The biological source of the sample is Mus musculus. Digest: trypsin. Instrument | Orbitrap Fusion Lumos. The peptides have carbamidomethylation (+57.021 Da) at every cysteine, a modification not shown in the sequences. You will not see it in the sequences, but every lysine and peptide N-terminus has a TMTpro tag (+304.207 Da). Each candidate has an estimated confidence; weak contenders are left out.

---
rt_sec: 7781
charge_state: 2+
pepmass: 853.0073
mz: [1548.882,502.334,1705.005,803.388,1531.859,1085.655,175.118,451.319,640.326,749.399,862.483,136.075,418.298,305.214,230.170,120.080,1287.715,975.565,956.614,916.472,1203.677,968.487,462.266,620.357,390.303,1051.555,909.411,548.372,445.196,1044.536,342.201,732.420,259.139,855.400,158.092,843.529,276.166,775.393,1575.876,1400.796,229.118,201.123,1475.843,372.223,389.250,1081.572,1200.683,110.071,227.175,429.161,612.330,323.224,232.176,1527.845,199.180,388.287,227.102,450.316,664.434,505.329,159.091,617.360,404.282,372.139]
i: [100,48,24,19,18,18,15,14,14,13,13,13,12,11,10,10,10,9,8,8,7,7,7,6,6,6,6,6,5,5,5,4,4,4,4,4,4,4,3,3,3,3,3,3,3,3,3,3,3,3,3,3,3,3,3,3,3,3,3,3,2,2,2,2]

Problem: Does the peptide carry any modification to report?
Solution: None to report.

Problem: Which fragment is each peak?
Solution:
y1-NH3	158.092
y1	175.118
y2-NH3	259.139
y2	276.166
cleaved tag	305.214
LID internal	342.201
y3-NH3	372.223
y3	389.250
a1	390.303
b1	418.298
SDEI internal	445.196
y4	502.334
b2	505.329
y5	617.360
b3	620.357
b4	749.399
y7	843.529
b5	862.483
y8	956.614
b6	975.565
y9	1085.655
y10	1200.683
b8	1203.677
y11	1287.715
precursor	1705.005

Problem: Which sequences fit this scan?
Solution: LSDEILIDILTR
How sure: high

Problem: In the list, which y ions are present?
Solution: y1, y2, y3, y4, y5, y7, y8, y9, y10 and y11.